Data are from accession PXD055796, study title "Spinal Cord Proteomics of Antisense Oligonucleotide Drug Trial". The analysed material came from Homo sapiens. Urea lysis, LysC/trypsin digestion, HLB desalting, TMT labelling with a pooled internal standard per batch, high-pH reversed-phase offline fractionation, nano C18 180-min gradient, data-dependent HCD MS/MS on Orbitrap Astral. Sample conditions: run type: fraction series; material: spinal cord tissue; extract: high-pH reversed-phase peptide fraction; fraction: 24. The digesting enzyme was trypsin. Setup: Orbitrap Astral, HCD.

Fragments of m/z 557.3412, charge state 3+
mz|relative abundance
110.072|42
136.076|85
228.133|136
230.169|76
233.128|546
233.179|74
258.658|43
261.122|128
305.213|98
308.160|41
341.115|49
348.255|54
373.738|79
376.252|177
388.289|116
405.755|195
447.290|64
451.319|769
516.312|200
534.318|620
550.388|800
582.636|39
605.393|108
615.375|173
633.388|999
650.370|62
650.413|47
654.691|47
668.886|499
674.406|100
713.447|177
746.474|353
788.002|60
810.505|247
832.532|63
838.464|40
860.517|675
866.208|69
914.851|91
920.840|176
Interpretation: (tmtpro)-AASVLNPYVK(tmtpro)
Assignment confidence: 99%
Elemental formula: C65[13C]14H130N14[15N]4O20
Calculated monoisotopic mass: 1669.0060 Da
Precursor mass error: -2.5 ppm
Intensity explained: 78%
Backbone bonds with an ion: 9 of 9
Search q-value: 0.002
Protein: ATP synthase peripheral stalk subunit OSCP, mitochondrial (ATP5PO, P48047)
Organism: Homo sapiens
Neutral mass: 1669.002 Da
Ion assignments: 451.319 = y1; 550.388 = y2; 713.447 = y3; 810.505 = y4; 405.755 = y4(2+); 376.252 = b1; 447.290 = b2; 534.318 = b3; 633.388 = b4; 746.474 = b5; 860.517 = b6; 516.312 = b3-H2O; 615.375 = b4-H2O; 348.255 = a1; 605.393 = a4; 228.133 = int LN; 233.128 = int PY-CO; 261.122 = int PY; 136.076 = immonium Y; 305.213 = intact tag